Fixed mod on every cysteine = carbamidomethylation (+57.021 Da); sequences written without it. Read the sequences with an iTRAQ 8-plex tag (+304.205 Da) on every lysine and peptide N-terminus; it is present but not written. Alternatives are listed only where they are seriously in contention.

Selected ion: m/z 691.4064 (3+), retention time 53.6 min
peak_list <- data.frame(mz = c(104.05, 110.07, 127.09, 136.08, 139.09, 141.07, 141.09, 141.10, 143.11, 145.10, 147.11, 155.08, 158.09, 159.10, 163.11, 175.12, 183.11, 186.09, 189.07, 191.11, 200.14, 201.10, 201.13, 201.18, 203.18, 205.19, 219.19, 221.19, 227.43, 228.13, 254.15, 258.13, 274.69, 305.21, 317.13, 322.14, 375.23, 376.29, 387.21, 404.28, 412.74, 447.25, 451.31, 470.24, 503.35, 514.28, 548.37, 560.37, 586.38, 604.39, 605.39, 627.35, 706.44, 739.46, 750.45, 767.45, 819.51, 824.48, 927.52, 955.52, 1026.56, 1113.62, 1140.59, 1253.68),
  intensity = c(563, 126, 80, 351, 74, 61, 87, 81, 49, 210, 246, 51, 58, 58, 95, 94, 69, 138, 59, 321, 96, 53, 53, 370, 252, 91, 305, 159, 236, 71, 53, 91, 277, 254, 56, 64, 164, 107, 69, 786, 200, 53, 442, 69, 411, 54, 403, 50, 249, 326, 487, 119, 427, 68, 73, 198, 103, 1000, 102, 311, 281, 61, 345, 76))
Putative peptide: VVTYGMANLLTGPK
Certainty: 99%
Modified residues: only the fixed ones
Formula: C80[13C]14H158N22[15N]2O25S
Precursor mass error: +0.6 ppm
Intensity explained: 66%
Source protein: Synaptic vesicle membrane protein VAT-1 homolog (VAT1, A0A452EGM8)
Residues the ladder does not order: none
Interpreted peaks:
  104.05 immonium M
  127.09 GP-CO internal
  136.08 immonium Y
  155.08 GP internal
  186.09 AN internal
  189.07 GM internal
  200.14 NL-CO internal
  228.13 NL internal
  274.69 y2++
  305.21 tag ion
  317.13 MAN internal
  376.29 a1
  404.28 b1
  451.31 y1
  503.35 b2
  548.37 y2
  586.38 b3-H2O
  604.39 b3
  605.39 y3
  706.44 y4
  739.46 a4
  767.45 b4
  819.51 y5
  824.48 b5
  927.52 a6
  955.52 b6
  1026.56 b7
  1140.59 b8
  1253.68 b9

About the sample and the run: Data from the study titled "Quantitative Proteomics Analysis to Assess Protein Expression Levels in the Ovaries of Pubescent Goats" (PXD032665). This sample is of Capra hircus origin. The sample: strain: Anhui white goat; material: ovary; itraq mix: prepubertal and pubertal ovaries. Digestion: trypsin. Mass spectrometer used: Q Exactive HF.